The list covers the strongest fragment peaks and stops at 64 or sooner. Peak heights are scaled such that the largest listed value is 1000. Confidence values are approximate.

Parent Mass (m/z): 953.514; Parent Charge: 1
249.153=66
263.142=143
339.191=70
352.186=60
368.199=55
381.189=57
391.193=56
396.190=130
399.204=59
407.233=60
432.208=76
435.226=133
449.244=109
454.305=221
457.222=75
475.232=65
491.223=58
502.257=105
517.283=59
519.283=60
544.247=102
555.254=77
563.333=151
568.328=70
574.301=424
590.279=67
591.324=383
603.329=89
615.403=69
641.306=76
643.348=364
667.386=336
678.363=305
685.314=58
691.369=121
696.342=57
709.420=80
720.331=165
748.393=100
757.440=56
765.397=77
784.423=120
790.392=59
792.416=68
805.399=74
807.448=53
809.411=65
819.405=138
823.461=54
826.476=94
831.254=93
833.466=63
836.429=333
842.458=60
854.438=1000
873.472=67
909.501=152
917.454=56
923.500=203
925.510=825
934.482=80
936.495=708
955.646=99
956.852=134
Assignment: VYATRSSAV (0.99)
Molecular formula: C41H68N12O14
Monoisotopic mass: 952.4978 Da
Bonds covered: 7 of 8
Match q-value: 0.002
Protein's organism: Homo sapiens
Neutral mass: 952.507 Da
Residues the ladder does not order: A3-T4
Peak identities:
* 519.283 = y5
* 691.369 = y7 +AT
* 854.438 = y8 +Y
* 263.142 = b2 +VY
* 435.226 = b4 +AT
* 591.324 = b5 +R
* 678.363 = b6 +S
* 765.397 = b7 +S
* 836.429 = b8 +A
* 502.257 = y5-NH3
* 603.329 = y6-NH3
* 574.301 = b5-NH3
* 819.405 = b8-NH3
* 407.233 = a4
* 563.333 = a5
* 936.495 = p-NH3

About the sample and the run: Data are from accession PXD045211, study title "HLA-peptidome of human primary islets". Source organism: Homo sapiens. Sample conditions: material: pancreatic islets; clinical group: non-diabetic donor; treatment: none (untreated); extract: HLA class I-bound peptides (W6/32 immunoprecipitation). Undigested sample; no protease applied. Which instrument? timsTOF SCP.